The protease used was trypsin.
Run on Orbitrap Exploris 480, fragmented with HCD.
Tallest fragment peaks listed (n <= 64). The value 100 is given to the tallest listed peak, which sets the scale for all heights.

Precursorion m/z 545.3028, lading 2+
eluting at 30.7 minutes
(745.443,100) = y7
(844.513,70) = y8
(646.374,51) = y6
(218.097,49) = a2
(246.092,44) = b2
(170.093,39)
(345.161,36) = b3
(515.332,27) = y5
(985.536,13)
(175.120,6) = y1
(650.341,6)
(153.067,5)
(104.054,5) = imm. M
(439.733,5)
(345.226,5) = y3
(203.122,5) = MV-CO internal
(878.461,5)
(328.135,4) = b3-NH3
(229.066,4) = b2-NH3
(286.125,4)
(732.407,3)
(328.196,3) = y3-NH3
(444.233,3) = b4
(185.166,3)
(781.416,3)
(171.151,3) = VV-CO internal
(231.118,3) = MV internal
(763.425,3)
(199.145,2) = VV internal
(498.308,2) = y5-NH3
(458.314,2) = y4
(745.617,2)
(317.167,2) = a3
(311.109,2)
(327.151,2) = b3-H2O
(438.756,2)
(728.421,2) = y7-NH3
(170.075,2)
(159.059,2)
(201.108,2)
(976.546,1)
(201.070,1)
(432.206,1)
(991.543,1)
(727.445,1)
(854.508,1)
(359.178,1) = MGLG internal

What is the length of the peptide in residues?
Residues: 10.

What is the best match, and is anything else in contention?
NMVVMGLGLR
Est. probability: 0.99